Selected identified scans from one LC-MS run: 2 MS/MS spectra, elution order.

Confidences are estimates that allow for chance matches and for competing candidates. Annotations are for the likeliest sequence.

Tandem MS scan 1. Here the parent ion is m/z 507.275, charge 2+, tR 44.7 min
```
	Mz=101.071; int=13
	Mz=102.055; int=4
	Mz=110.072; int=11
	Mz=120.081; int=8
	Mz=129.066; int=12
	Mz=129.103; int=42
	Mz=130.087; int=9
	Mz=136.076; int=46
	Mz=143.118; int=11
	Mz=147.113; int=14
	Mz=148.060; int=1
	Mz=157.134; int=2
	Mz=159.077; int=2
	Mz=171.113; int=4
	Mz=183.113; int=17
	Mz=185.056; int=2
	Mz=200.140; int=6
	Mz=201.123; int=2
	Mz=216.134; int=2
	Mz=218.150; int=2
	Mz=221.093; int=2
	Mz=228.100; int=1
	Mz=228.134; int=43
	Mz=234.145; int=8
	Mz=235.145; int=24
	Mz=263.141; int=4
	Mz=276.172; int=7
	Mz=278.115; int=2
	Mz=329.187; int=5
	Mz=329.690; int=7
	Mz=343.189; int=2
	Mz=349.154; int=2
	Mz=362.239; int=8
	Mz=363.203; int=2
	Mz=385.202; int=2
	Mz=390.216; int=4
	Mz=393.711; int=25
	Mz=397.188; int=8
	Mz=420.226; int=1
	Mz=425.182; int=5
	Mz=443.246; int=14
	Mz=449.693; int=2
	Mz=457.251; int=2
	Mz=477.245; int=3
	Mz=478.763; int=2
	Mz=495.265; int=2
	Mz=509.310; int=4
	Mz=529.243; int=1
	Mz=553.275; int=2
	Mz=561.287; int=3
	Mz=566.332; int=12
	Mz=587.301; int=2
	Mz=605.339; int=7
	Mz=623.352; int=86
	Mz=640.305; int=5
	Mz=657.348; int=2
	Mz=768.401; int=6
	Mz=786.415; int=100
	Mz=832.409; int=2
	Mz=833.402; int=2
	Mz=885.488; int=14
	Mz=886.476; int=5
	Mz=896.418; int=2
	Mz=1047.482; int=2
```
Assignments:
| m/z | ion |
|---|---|
| 147.11 | y1 |
| 234.15 | y2 |
| 362.24 | y3 |
| 509.31 | y4 |
| 566.33 | y5 |
| 623.35 | y6 |
| 786.42 | y7 |
| 393.71 | y7++ |
| 885.49 | y8 |
| 443.25 | y8++ |
| 478.76 | y9++ |
| 129.07 | b2 |
| 228.13 | b3 |
| 129.10 | y1-H2O |
| 130.09 | y1-NH3 |
| 216.13 | y2-H2O |
| 605.34 | y6-H2O |
| 768.40 | y7-H2O |
| 385.20 | y7-NH3++ |
| 101.07 | a2 |
| 200.14 | a3 |
| 143.12 | int(AV-CO) |
| 171.11 | int(AV) |
| 221.09 | int(YG) |
| 235.15 | int(VY-CO) |
| 263.14 | int(VY) |
| 276.17 | int(FK) |
| 278.12 | int(YGG) |
| 363.20 | int(FKS) |
| 390.22 | int(GGFK) |
| 420.23 | int(GFKS) |
| 425.18 | int(YGGF) |
| 120.08 | imm. F |
| 136.08 | imm. Y |
Matches:
1. GAVYGGFKSK	confident
Calculated mass: 1012.5342 Da
Share of listed intensity explained: 84%
Residues the ladder does not order: none

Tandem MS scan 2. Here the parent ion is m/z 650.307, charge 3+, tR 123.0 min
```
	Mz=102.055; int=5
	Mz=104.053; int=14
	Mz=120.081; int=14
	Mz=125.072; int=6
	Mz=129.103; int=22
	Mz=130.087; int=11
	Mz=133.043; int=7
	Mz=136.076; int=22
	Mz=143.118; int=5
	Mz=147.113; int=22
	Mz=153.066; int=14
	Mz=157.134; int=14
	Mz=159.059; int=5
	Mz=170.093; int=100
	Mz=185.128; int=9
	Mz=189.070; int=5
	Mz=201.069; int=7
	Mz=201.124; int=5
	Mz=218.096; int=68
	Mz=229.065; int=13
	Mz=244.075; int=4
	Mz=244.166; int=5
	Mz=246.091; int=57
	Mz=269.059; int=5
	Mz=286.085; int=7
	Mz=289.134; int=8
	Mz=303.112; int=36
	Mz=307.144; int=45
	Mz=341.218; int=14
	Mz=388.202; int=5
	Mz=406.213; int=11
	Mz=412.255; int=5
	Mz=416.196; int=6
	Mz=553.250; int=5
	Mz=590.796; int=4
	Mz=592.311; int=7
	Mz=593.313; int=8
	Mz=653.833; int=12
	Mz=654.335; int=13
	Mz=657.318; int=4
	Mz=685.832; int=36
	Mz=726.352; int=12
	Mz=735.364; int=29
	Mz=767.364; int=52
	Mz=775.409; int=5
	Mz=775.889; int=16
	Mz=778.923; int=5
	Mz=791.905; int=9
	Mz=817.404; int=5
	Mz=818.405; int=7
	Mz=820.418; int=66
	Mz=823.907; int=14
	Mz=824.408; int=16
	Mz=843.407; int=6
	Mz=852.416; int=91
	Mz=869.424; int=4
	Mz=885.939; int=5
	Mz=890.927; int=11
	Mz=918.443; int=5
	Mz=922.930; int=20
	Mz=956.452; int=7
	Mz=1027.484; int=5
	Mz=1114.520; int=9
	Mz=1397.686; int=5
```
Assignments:
| m/z | ion |
|---|---|
| 147.11 | y1 |
| 307.14 | y2 |
| 406.21 | y3 |
| 553.25 | y4 |
| 657.32 | y11++ |
| 685.83 | y12++ |
| 767.36 | y13++ |
| 823.91 | y14++ |
| 852.42 | y15++ |
| 246.09 | b2 |
| 303.11 | b3 |
| 416.20 | b4 |
| 129.10 | y1-H2O |
| 130.09 | y1-NH3 |
| 289.13 | y2-H2O |
| 388.20 | y3-H2O |
| 653.83 | y12-CH4SO++ |
| 735.36 | y13-CH4SO++ |
| 791.91 | y14-CH4SO++ |
| 820.42 | y15-CH4SO++ |
| 843.41 | y15-H2O++ |
| 229.07 | b2-NH3 |
| 286.09 | b3-NH3 |
| 218.10 | a2 |
| 189.07 | int(MG) |
| 102.06 | imm. E |
| 104.05 | imm. M |
| 120.08 | imm. F |
| 133.04 | imm. C(cam) |
| 136.08 | imm. Y |
| 654.34 | y12-CH4SO++ M+1 |
| 824.41 | y14++ M+1 |
Matches:
1. NMGLYGERVGAFTM(ox)VC(cam)K	confident
Calculated mass: 1947.9005 Da
Share of listed intensity explained: 68%
Residues the ladder does not order: N1-M2, E7-T13

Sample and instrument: Taxon: Homo sapiens. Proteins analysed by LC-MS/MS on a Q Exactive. The sample: method: Q Exactive, LC-MS/MS. The peptides come from proteins digested with trypsin. MS/MS fragmentation: HCD.